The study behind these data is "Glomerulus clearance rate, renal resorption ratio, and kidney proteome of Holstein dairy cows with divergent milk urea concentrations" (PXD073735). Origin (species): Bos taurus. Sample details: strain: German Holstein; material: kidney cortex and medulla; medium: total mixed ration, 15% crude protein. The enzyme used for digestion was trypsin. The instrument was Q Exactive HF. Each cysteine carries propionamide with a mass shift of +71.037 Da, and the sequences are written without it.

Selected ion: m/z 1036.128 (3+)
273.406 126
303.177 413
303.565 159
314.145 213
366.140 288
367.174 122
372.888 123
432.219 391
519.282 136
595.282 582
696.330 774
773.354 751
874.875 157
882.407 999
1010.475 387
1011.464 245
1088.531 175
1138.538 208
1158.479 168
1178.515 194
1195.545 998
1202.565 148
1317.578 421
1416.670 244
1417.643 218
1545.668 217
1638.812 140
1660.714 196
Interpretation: VNWENRYINDLEDSYGQQWTYEQR
Confidence: very likely, 90%
Molecular formula: C137H192N38O46; Intensity explained: 54%; Backbone bonds with an ion: 7 of 23; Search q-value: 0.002; From protein: Sodium/potassium-transporting ATPase subunit alpha (ATP1A4, A0AAA9S1T1); Location: 895-918; Residues the ladder does not order: V1-Y15, G16-Q17, Q23-R24
Peaks accounted for:
273.406 126 ?
303.177 413 y2
303.565 159 ?
314.145 213 internal GQQ
366.140 288 ?
367.174 122 ?
372.888 123 ?
432.219 391 y3
519.282 136 ?
595.282 582 y4
696.330 774 y5
773.354 751 ?
874.875 157 ?
882.407 999 y6
1010.475 387 y7
1011.464 245 ?
1088.531 175 ?
1138.538 208 ?
1158.479 168 ?
1178.515 194 y9-17
1195.545 998 y9
1202.565 148 ?
1317.578 421 ?
1416.670 244 ?
1417.643 218 ?
1545.668 217 ?
1638.812 140 ?
1660.714 196 ?